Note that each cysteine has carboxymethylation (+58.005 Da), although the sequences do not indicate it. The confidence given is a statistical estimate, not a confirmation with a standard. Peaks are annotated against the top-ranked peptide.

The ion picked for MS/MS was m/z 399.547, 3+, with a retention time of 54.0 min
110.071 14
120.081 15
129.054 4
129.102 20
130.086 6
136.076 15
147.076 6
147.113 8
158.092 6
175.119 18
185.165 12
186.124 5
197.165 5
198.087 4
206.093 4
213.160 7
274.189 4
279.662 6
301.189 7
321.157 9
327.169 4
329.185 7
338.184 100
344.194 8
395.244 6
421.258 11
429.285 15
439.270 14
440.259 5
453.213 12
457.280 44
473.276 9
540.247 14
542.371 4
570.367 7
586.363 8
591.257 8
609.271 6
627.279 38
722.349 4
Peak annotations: 338.184 -> y2+; 457.280 -> b5+; 627.279 -> y5+; 175.119 -> y1+; 429.285 -> a5+; 136.076 -> Imm-Y; 540.247 -> y4+; 439.270 -> b5-H2O+; 453.213 -> y3+; 321.157 -> y2-NH3+; 344.194 -> b4+; 329.185 -> int(GTGL); 570.367 -> b6+; 158.092 -> y1-NH3+; 609.271 -> y5-H2O+; 440.259 -> b5-NH3+; 186.124 -> b2+; 542.371 -> a6+; 722.349 -> y6-H2O+; 327.169 -> b4-NH3+
Putative peptide: KGTGLLSSDYR - 99%
Calculated monoisotopic mass: 1195.6197 Da; Matched intensity: 67%; Backbone bonds with an ion: 8 of 10; Source protein: Zinc finger CCCH-type antiviral protein 1 (ZC3HAV1, Q7Z2W4); Position in protein: 401-411; Taxon: Homo sapiens; Measured neutral mass: 1195.619 Da

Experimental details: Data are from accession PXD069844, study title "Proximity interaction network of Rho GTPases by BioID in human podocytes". Sample: Homo sapiens. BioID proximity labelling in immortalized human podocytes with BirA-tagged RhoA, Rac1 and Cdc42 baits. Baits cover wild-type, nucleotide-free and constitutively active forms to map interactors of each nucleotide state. The sample: material: immortalized podocytes, streptavidin pulldown; treatment: BioID bait Rac1; genotype: nucleotide-free mutant. The digesting enzyme was trypsin. Note that the instrument was Orbitrap Fusion.